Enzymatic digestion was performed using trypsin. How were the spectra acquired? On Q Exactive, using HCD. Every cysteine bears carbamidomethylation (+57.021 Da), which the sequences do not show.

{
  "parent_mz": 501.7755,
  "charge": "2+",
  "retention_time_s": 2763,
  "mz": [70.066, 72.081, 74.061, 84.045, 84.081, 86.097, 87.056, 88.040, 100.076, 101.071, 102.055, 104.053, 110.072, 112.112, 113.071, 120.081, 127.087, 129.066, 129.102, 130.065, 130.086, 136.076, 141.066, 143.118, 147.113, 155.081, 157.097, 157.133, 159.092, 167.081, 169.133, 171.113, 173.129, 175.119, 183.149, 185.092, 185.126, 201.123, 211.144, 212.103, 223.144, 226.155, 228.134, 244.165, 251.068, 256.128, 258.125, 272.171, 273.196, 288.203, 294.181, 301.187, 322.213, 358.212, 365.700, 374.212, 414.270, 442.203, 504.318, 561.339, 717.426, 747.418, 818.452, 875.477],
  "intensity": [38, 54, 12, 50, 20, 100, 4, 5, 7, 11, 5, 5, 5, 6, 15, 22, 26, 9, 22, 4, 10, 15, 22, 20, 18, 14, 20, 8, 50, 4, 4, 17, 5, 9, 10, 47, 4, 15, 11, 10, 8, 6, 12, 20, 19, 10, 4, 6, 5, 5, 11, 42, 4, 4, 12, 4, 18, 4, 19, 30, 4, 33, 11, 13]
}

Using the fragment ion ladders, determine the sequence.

With m/z 501.7755 and charge 2+, the precursor has a neutral mass of 1001.536 Da.

We read the y series from the C-terminus, starting from water plus a proton (19.018):
y1 147.113: +128.095 = K
y2 244.165: +97.052 = P
y3 301.187: +57.022 = G
y4 414.270: +113.083 = L/I
y5 561.339: +147.069 = F
y6 747.418: +186.079 = W
y7 818.452: +71.034 = A
y8 875.477: +57.025 = G
Spacing between the final y ion and MH+: 127.07 = T with the terminal +26.02

We read the b series from the N-terminus, starting from a proton (1.007):
b2 185.092: +184.085 = perhaps P + S (order unknown)
b3 256.128: +71.036 = A

The peptide assignment is [Delta:H(2)C(2)]-TGAWFLGPK, for which the calculated mass is 1001.533 Da. The mass differences alone cannot distinguish L from I.

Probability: 0.85
Marked peaks: {"86.097": "imm(L/I)", "159.092": "imm(W)", "185.092": "b2", "301.187": "y3", "70.066": "imm(P)", "747.418": "y6", "561.339": "y5", "127.087": "GP-28 internal", "120.081": "imm(F)", "129.102": "y1-18", "143.118": "LG-28 internal", "157.097": "a2", "244.165": "y2", "84.081": "imm(K-17)", "147.113": "y1", "414.270": "y4", "171.113": "LG internal", "155.081": "GP internal", "875.477": "y8", "74.061": "imm(T)", "228.134": "a3", "365.700": "y6-17^2+", "101.071": "GA-28 internal", "818.452": "y7", "130.086": "y1-17", "256.128": "b3", "129.066": "GA internal", "100.076": "a1", "226.155": "y2-18", "374.212": "y6^2+", "258.125": "AW internal", "167.081": "b2-18"}